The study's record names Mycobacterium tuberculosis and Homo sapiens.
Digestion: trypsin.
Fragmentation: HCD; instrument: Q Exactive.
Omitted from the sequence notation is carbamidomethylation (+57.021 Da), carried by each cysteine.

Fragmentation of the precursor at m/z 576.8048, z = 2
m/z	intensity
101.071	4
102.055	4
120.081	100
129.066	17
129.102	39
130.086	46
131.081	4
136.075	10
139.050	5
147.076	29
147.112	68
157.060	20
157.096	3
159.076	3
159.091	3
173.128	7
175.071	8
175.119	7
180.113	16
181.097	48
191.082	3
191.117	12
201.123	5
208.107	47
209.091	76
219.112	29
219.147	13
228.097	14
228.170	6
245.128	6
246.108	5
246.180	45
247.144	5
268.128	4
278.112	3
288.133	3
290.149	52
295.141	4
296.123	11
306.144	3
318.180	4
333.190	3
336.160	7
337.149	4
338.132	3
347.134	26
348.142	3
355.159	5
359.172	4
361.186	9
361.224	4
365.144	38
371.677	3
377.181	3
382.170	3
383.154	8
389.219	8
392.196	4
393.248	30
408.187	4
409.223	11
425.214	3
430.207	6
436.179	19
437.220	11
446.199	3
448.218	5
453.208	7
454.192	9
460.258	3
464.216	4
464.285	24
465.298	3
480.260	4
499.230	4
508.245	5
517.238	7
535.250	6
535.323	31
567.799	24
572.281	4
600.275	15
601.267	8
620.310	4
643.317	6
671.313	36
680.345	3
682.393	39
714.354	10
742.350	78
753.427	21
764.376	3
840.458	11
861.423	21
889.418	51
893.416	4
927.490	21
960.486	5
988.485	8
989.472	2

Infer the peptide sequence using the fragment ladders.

Converting the precursor at m/z 576.8048 (2+) to neutral mass gives 1151.595 Da.

Reading from the C-terminal end, the y series starts at water plus a proton (19.018):
y1 147.112: +128.094 = K
y2 246.180: +99.068 = V
y3 393.248: +147.068 = F
y4 464.285: +71.037 = A
y5 535.323: +71.038 = A
y6 682.393: +147.070 = F
y7 753.427: +71.034 = A
y8 840.458: +87.031 = S
y9 927.490: +87.032 = S
Last y ion to MH+: 225.11 = a gap consistent with P + Q

Combined: <225.11>SSAFAAFVK. These steps give only the mass of each gap.

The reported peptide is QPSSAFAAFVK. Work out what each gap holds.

Gap 225.11 -> QP (225.111)
Its calculated mass is 1151.598 Da, and the precursor gives 1151.595.

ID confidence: near certain, 99%
Interpreted peaks: 120.081 (imm F), 742.350 (b8-H2O), 209.091 (b2-NH3), 147.112 (y1), 290.149 (int. AFA), 889.418 (b9-H2O), 208.107 (b2-H2O), 130.086 (y1-NH3), 246.180 (y2), 682.393 (y6), 129.102 (y1-H2O), 671.313 (b7-H2O), 535.323 (y5), 393.248 (y3), 219.112 (int. AF), 147.076 (int. SS-CO), 464.285 (y4), 567.799 (parent-H2O++), 753.427 (y7), 927.490 (y9), 157.060 (int. SS-H2O), 600.275 (b6-H2O), 228.097 (int. SSA-H2O), 219.147 (int. FV-CO), 191.117 (int. AF-CO), 437.220 (int. FAAF), 840.458 (y8), 296.123 (b3-NH3), 454.192 (b5-NH3), 361.186 (int. AFAA), 175.071 (int. SS), 988.485 (b10-H2O), 389.219 (int. AAFV), 383.154 (b4-NH3), 453.208 (b5-H2O), 228.170 (y2-H2O), 247.144 (int. FV), 246.108 (int. SSA), 318.180 (int. AFV), 131.081 (int. SA-CO), 295.141 (b3-H2O), 101.071 (a1), 306.144 (int. SAF), 159.076 (int. SA), 288.133 (int. SAF-H2O), 382.170 (b4-H2O), 377.181 (int. SAFA), 989.472 (b10-NH3)